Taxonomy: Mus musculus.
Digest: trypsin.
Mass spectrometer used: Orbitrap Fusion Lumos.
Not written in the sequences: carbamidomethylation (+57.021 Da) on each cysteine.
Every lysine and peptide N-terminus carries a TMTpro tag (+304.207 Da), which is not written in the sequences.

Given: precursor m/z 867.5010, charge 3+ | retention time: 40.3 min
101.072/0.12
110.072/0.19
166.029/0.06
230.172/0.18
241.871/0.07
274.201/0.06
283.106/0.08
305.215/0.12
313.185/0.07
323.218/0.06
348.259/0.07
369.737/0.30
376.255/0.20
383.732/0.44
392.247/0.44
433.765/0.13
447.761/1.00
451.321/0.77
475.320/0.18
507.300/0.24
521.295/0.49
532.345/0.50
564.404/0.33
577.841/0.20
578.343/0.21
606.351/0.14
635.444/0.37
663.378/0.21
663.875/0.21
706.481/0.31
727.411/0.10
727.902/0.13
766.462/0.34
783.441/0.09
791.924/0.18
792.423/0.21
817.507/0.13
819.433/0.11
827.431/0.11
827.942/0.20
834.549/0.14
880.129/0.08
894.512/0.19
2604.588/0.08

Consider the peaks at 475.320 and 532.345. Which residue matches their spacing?
The gap comes to 57.025. The residue that fits is glycine (G), residue mass 57.021.

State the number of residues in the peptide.
19 amino acid residues.

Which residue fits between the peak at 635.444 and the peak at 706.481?
The gap equals 71.037 and corresponds to alanine (A), which has a residue mass of 71.037.

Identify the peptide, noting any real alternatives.
AVGPHQFLGNQEAIQAAIK
Posterior probability: 0.99

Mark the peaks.
451.321: y1, 564.404: y2, 635.444: y3, 706.481: y4, 834.549: y5, 376.255: b1, 475.320: b2, 532.345: b3, 766.462: b5, 383.732: b5++, 894.512: b6, 447.761: b6++, 521.295: b7++, 577.841: b8++, 606.351: b9++, 663.378: b10++, 727.411: b11++, 791.924: b12++, 827.431: b13++, 817.507: y5-NH3, 348.259: a1, 101.072: Imm-Q, 110.072: Imm-H, 305.215: intact tag, 578.343: b8++ isotope, 663.875: b10++ isotope, 792.423: b12++ isotope

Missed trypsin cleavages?
Missed sites: 0.